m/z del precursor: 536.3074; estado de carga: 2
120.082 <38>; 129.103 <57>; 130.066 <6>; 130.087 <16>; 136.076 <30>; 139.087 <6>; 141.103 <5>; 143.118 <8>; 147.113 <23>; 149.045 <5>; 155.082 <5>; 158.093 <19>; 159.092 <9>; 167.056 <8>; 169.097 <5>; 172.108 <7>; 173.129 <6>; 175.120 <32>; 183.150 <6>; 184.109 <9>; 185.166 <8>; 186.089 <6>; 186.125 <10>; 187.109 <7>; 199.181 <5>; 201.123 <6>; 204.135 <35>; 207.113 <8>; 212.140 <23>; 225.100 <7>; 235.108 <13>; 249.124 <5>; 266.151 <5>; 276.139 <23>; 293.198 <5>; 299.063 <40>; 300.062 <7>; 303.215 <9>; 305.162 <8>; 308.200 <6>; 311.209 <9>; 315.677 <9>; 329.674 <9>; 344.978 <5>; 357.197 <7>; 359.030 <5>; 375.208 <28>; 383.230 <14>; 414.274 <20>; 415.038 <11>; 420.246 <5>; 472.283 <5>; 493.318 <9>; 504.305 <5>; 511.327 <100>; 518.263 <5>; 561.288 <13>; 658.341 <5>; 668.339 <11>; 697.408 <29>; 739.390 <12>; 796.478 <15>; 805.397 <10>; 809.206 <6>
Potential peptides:
1) M[+15.9949]KVWPPIGK [secure]
Mods: oxidation on M1; Calculated mass: 1070.5947 Da; Mass error: +5.2 ppm; Explained intensity: 51%; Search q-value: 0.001; Observed mass: 1070.600 Da; Specificity: one end was not made by the enzyme
Peak annotations:
147.113  y1
204.135  y2
414.274  y4
511.327  y5
697.408  y6
796.478  y7
276.139  b2
375.208  b3
561.288  b4
658.341  b5
329.674  b5²⁺
129.103  y1-H2O
130.087  y1-NH3
186.125  y2-H2O
187.109  y2-NH3
212.140  b2-CH4SO
311.209  b3-CH4SO
357.197  b3-H2O
504.305  precursor-CH4SO²⁺
308.200  int. PPI
159.092  imm W

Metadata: The sample analysed here came from Arabidopsis thaliana. Experimental condition: strain: Col-0; genotype: wild type; material: seedlings (cotyledons); treatment: none (no lincomycin); time: 6 days after sowing; extract: soluble protein fraction. Enzyme: trypsin. The instrument was Q Exactive.